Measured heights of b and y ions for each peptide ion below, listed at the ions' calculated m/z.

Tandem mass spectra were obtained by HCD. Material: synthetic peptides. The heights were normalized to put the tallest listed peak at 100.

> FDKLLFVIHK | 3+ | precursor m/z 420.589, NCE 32
147.113 : 16 y(1)
199.132 : 4 y(3)^2+
248.666 : 7 y(4)^2+
263.103 : 8 b(2)
284.172 : 100 y(2)
322.200 : 6 y(5)^2+
378.742 : 1 y(6)^2+
391.198 : 19 b(3)
397.256 : 61 y(3)
435.284 : 1 y(7)^2+
496.324 : 55 y(4)
499.331 : 5 y(8)^2+
504.282 : 61 b(4)
556.845 : 5 y(9)^2+
617.366 : 31 b(5)
643.393 : 44 y(5)
756.477 : 21 y(6)
764.434 : 12 b(6)
863.503 : 3 b(7)
869.561 : 14 y(7)

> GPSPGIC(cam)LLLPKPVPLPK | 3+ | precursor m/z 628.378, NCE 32
147.113 : 6 y(1)
155.081 : 79 b(2)
227.655 : 1 y(4)^2+
242.114 : 63 b(3)
244.166 : 100 y(2)
325.715 : 3 y(6)^2+
339.166 : 2 b(4)
357.250 : 2 y(3)
389.763 : 1 y(7)^2+
396.188 : 1 b(5)
438.289 : 17 y(8)^2+
454.302 : 37 y(4)
494.831 : 6 y(9)^2+
509.272 : 3 b(6)
551.373 : 2 y(10)^2+
553.371 : 1 y(5)
607.915 : 4 y(11)^2+
650.424 : 40 y(6)
665.881 : 1 b(13)^2+
669.302 : 2 b(7)
687.931 : 23 y(12)^2+
715.415 : 1 b(14)^2+
744.473 : 13 y(13)^2+
763.942 : 1 b(15)^2+
772.983 : 25 y(14)^2+
778.519 : 4 y(7)
782.387 : 4 b(8)
821.510 : 73 y(15)^2+
865.026 : 29 y(16)^2+
875.571 : 58 y(8)
895.471 : 3 b(9)
988.655 : 17 y(9)
1008.555 : 2 b(10)
1101.739 : 11 y(10)
1214.823 : 5 y(11)
1374.854 : 7 y(12)
1487.938 : 1 y(13)
1544.960 : 1 y(14)

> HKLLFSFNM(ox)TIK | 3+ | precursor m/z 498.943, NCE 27
147.113 : 30 y(1)
246.668 : 7 b(4)^2+
260.197 : 9 y(2)
266.161 : 10 b(2)
311.665 : 3 y(5)^2+
320.202 : 44 b(5)^2+
361.245 : 16 y(3)
363.719 : 16 b(6)^2+
379.245 : 12 b(3)
385.199 : 25 y(6)^2+
428.715 : 13 y(7)^2+
437.253 : 10 b(7)^2+
492.329 : 19 b(4)
494.274 : 9 b(8)^2+
502.250 : 9 y(8)^2+
508.280 : 22 y(4)
567.792 : 5 b(9)^2+
618.316 : 8 b(10)^2+
622.323 : 100 y(5)
639.398 : 20 b(5)
674.858 : 6 b(11)^2+
679.381 : 4 y(11)^2+
726.430 : 20 b(6)
769.391 : 74 y(6)
856.423 : 91 y(7)
873.498 : 3 b(7)
1003.492 : 10 y(8)

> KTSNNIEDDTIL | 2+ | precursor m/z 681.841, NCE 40
132.102 : 68 y(1)
230.150 : 20 b(2)
245.186 : 69 y(2)
317.182 : 8 b(3)
329.680 : 7 b(6)^2+
431.225 : 29 b(4)
545.268 : 80 b(5)
559.752 : 11 b(10)^2+
658.352 : 100 b(6)
787.394 : 57 b(7)
902.421 : 52 b(8)
1017.448 : 77 b(9)
1118.496 : 32 b(10)

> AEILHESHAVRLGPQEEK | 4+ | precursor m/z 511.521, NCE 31
147.113 : 23 y(1)
201.087 : 51 b(2)
276.155 : 16 y(2)
314.171 : 9 b(3)
400.711 : 2 y(7)^2+
405.198 : 2 y(3)
415.223 : 6 b(11)^3+
421.898 : 4 y(11)^3+
450.909 : 8 y(12)^3+
459.227 : 5 b(8)^2+
493.923 : 4 y(13)^3+
494.746 : 2 b(9)^2+
528.296 : 7 y(9)^2+
539.609 : 100 y(14)^3+
546.962 : 3 b(15)^3+
563.814 : 15 y(10)^2+
564.314 : 11 b(5)
577.304 : 70 y(15)^3+
589.976 : 7 b(16)^3+
614.999 : 80 y(16)^3+
630.309 : 3 y(5)
632.990 : 2 b(17)^3+
658.013 : 26 y(17)^3+
675.860 : 14 y(12)^2+
687.331 : 5 y(6)
693.357 : 3 b(6)
740.381 : 26 y(13)^2+
800.415 : 2 y(7)
808.911 : 20 y(14)^2+
819.939 : 3 b(15)^2+
865.453 : 4 y(15)^2+
884.460 : 4 b(16)^2+

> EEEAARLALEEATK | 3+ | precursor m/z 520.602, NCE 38
147.113 : 100 y(1)
248.160 : 83 y(2)
259.092 : 19 b(2)
319.198 : 41 y(3)
448.240 : 38 y(4)
492.261 : 7 b(9)^2+
515.798 : 13 y(9)^2+
551.317 : 40 y(10)^2+
577.283 : 45 y(5)
586.835 : 69 y(11)^2+
621.304 : 8 b(11)^2+
651.357 : 46 y(12)^2+
690.367 : 37 y(6)
715.878 : 9 y(13)^2+
761.404 : 18 y(7)
874.488 : 11 y(8)
983.516 : 30 b(9)

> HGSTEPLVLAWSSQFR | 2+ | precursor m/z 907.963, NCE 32
175.119 : 18 y(1)
195.088 : 50 b(2)
282.120 : 15 b(3)
512.210 : 43 b(5)
881.426 : 28 y(7)
994.510 : 19 y(8)
1303.716 : 100 y(11)
1533.806 : 17 y(13)
1620.838 : 26 y(14)
1677.859 : 18 y(15)